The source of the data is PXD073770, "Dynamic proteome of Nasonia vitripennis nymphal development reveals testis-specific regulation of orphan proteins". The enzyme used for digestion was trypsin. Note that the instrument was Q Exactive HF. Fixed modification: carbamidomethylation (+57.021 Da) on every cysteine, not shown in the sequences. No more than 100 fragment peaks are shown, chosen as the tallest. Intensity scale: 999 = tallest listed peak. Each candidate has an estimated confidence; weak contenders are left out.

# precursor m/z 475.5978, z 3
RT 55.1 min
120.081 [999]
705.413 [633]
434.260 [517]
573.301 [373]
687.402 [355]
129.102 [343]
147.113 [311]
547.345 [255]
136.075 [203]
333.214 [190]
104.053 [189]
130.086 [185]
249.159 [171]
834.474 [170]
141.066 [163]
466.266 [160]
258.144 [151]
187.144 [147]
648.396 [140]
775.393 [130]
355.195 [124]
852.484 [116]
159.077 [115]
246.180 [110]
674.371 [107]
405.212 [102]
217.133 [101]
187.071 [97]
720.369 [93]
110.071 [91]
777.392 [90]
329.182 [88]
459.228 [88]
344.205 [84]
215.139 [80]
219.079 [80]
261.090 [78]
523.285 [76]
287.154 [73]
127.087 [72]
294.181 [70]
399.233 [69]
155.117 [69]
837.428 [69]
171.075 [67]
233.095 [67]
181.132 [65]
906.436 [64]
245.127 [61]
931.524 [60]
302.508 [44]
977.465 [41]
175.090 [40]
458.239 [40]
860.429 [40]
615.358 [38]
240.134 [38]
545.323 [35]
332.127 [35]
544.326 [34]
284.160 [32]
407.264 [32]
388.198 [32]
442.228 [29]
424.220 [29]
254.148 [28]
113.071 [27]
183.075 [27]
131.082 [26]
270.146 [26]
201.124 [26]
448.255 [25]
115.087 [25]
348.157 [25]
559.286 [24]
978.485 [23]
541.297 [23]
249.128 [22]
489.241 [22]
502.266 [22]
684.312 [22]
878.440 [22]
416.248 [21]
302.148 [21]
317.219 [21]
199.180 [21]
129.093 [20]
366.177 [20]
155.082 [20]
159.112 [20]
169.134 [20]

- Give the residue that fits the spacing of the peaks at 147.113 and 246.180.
  For a gap of 99.067, the match is valine (V), with residue mass 99.068.

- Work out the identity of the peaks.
  147.113 y1 +K, 246.180 y2 +V, 333.214 y3 +S, 434.260 y4 +T, 547.345 y5 +I, 648.396 y6 +T, 705.413 y7 +G, 852.484 y8 +F, 258.144 b2 +KE, 405.212 b3 +F, 573.301 b5 +AP, 287.154 b5++, 720.369 b6 +F, 777.392 b7 +G, 878.440 b8 +T, 129.102 y1-H2O, 130.086 y1-NH3, 416.248 y4-H2O, 687.402 y7-H2O, 344.205 y7-H2O++, 834.474 y8-H2O, 931.524 y9-H2O, 466.266 y9-H2O++, 240.134 b2-H2O, 458.239 b4-H2O, 459.228 b4-NH3, 860.429 b8-H2O, 131.082 internal GT-CO, 141.066 internal GT-H2O, 159.077 internal GT, 187.144 internal TI-CO, 215.139 internal TI, 217.133 internal PF-CO, 245.127 internal PF, 302.148 internal PFG, 348.157 internal EFA, 120.081 imm(F)

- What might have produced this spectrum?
  KEFAPFGTITSVK (confidence 99%)

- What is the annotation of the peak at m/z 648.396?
  The signal at m/z 648.396 is annotated y6: the last 6 residues (TITSVK), charge 1+.

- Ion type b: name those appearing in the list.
  b2, b3, b5, b6, b7 and b8.